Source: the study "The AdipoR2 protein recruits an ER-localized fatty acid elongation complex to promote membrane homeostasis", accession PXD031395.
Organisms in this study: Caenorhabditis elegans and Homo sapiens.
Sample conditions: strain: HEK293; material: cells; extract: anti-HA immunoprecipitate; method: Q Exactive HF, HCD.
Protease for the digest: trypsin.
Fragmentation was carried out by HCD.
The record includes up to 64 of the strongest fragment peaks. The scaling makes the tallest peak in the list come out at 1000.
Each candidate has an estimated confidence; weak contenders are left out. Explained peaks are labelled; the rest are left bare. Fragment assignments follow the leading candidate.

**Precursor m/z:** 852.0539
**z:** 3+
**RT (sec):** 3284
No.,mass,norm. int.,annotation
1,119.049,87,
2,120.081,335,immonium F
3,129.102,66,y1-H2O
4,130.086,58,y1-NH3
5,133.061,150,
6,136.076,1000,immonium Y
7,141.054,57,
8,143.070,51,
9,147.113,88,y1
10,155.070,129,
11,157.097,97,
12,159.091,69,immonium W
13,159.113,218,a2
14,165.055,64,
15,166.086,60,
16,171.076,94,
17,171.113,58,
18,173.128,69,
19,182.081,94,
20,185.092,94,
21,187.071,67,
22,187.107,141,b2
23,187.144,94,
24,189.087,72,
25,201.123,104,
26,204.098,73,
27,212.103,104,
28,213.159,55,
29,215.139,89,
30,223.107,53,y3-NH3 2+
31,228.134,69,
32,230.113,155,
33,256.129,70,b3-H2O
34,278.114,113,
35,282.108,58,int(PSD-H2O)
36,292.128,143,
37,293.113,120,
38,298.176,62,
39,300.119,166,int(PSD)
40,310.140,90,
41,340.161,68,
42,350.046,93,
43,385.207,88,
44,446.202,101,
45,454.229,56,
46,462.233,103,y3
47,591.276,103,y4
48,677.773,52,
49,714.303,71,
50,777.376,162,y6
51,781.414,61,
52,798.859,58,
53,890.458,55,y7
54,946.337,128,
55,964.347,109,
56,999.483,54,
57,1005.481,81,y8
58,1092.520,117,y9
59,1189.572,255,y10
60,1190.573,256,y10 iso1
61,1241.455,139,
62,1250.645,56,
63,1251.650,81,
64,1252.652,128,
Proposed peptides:
1) SVSLTC(mmts)MIN(deam)GFYPSDISVEWEK at M+2 | fairly high, 90%
Elemental formula: C113H170N24O37S3
Monoisotopic mass: 2551.1321 Da
Measured neutral mass: 2553.140 Da (M+2 peak)